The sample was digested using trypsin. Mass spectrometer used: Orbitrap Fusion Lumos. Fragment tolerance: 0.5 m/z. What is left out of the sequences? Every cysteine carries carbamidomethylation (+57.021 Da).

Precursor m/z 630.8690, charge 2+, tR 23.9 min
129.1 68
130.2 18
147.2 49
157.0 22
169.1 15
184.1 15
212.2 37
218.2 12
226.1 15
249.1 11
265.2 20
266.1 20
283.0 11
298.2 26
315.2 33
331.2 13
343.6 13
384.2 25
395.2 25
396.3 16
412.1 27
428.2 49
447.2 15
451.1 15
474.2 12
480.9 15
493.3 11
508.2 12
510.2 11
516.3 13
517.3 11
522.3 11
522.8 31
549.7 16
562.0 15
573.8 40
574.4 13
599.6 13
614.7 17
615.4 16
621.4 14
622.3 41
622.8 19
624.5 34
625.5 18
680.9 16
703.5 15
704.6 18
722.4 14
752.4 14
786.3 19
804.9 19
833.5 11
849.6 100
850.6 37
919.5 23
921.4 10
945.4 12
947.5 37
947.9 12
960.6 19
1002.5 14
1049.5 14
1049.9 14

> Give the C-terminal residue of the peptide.
K, lysine.

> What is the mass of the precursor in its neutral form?
1259.723 Da, obtained as 2 × (m/z − 1.00728).

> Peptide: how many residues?
Length: 12 residues.

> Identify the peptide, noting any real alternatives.
NPAEPKPVPLAK [almost certain]

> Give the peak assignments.
y1-H2O 129.1
y1 147.2
a2 184.1
b2 212.2
y2 218.2
b3-H2O 265.2
b3 283.0
y3 331.2
a4 384.2
b4-NH3 395.2
b4 412.1
y4 428.2
y11++ 573.8
precursor-H2O++ 622.3
y6 624.5
y6 13C 625.5
b8 833.5
y8 849.6
y8 13C 850.6
y9-H2O 960.6

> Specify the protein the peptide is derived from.
2-oxoglutarate dehydrogenase, mitochondrial (CHLRE_12g537200v5, A0A2K3D581), residues 38 to 49.

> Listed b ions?
b2, b3, b4 and b8.